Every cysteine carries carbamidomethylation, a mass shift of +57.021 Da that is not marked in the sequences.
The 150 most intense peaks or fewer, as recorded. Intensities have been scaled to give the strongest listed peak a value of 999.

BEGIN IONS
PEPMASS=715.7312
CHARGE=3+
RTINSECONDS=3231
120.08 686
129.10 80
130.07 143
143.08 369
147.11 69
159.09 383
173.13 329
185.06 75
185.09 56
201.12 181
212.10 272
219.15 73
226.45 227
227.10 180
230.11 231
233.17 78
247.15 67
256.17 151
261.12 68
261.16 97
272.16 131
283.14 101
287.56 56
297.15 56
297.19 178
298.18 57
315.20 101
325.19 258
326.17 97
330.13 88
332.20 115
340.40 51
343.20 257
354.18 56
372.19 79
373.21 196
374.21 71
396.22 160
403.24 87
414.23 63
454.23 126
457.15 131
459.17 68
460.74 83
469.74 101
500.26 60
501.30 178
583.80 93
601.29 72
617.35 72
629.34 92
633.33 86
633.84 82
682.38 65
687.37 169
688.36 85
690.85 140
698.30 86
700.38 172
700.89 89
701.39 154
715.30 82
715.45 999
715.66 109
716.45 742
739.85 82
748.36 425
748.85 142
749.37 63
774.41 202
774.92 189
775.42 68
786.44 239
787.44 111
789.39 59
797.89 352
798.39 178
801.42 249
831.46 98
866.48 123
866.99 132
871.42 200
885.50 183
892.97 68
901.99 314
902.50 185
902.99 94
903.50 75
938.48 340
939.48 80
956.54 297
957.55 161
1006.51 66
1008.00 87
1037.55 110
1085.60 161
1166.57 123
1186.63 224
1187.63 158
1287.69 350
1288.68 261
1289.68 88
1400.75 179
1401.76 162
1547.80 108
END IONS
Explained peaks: 147.11 y1, 373.21 y3, 501.30 y4, 687.37 y6, 786.44 y7, 885.50 y8, 956.54 y9, 1085.60 y10, 1186.63 y11, 1287.69 y12, 1400.75 y13, 700.89 y13++, 1547.80 y14, 774.41 y14++, 866.48 y16++, 901.99 y17++, 143.08 b2, 230.11 b3, 343.20 b4, 414.23 b5, 129.10 y1-H2O, 130.07 y2-NH3++, 212.10 b3-H2O, 325.19 b4-H2O, 396.22 b5-H2O, 315.20 a4, 173.13 int SI-CO, 201.12 int SI, 227.10 int PE, 233.17 int LF-CO, 256.17 int IAA, 261.16 int LF, 332.20 int ALF, 403.24 int AALF, 120.08 imm(F), 774.92 y14++ iso1, 775.42 y14++ iso2, 787.44 y7 iso1, 866.99 y16++ iso1, 957.55 y9 iso1, 1187.63 y11 iso1, 1401.76 y13 iso1
Peptide: AASIAALFLTTEAVVADKPEK
Certainty: confident
Theoretical neutral mass: 2144.1729 Da
Intensity explained: 46%
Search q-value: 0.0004
Neutral mass: 2144.172 Da

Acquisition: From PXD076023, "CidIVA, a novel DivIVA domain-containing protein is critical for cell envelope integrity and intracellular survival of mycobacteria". Conditions of this sample: organism: Mycobacterium smegmatis; material: cell lysate immunoprecipitate; treatment: anti-FLAG pull-down; time: 12 h growth. The proteins had been digested by trypsin. Instrument: orbitrap (fragmentation by HCD).